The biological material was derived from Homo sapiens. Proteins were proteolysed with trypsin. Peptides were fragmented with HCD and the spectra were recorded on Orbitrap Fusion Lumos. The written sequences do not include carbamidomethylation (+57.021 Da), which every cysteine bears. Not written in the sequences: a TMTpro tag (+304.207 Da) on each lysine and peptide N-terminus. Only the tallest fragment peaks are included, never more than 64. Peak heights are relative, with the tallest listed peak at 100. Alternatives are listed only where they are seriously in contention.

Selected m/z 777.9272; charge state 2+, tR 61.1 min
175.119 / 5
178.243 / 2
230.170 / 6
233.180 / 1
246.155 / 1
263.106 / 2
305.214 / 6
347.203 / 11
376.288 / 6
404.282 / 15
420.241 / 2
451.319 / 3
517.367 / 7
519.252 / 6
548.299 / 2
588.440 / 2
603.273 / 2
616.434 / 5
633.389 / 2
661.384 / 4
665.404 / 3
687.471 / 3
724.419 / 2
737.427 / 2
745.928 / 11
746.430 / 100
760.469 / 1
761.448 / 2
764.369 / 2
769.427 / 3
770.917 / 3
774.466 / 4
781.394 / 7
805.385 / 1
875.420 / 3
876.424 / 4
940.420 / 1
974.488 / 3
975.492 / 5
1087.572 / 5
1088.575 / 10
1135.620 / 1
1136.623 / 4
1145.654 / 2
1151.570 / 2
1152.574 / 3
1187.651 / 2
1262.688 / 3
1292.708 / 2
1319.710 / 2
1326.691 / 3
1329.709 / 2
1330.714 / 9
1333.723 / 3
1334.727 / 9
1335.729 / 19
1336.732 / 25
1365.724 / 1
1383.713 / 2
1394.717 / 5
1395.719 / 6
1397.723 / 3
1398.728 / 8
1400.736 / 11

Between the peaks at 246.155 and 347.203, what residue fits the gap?
Taking the difference yields 101.048, in agreement with threonine (T), residue mass 101.048.

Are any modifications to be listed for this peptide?
Yes. The peptide carries the following: oxidation on M8.

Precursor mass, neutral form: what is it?
1553.840 Da = 2 × (m/z − 1.00728).

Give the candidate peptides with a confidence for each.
{"VLVASATM(+15.99)DTAR": "99%"}

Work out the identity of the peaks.
175.119 (y1), 246.155 (y2), 305.214 (intact tag), 347.203 (y3), 376.288 (a1), 404.282 (b1), 517.367 (b2), 588.440 (a3), 616.434 (b3), 687.471 (b4), 745.928 (parent-CH4SO(2+)), 875.420 (y9-CH4SO), 974.488 (y10-CH4SO), 1087.572 (y11-CH4SO), 1151.570 (y11)

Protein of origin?
Pre-mRNA-splicing factor ATP-dependent RNA helicase DHX16 (DHX16, O60231), residues 548 to 559.

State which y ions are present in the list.
y1, y2, y3 and y11.

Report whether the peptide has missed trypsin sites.
None.